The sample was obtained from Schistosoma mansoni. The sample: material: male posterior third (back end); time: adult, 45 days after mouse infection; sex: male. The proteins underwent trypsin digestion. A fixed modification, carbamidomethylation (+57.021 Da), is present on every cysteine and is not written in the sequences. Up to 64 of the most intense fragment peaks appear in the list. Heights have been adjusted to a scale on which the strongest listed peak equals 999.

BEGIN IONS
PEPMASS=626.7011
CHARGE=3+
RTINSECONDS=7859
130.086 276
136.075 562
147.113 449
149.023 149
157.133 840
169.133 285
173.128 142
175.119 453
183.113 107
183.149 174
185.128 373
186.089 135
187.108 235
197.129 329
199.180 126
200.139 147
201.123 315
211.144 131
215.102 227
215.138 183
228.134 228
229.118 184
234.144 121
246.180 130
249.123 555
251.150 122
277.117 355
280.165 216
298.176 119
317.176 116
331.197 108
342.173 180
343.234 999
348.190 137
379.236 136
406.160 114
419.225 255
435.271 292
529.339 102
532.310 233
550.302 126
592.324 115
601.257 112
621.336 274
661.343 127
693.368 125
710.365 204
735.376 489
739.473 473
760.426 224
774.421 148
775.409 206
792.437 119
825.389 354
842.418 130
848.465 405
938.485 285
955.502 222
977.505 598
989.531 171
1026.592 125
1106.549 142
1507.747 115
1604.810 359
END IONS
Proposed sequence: ALLNNLHTVYPLSVPVK
Posterior probability: 85%
Mods: none | Intensity explained: 28% | Residues the ladder does not order: A1-L2, L3-Y10, P11-L12, S13-V14
Ion assignments:
y3 343.234
a2 157.133
immonium Y 136.075
y7 739.473
y1 147.113
b2 185.128
y1-NH3 130.086
internal-PLS-H2O 280.165
y2 246.180
internal-PLS 298.176
y5 529.339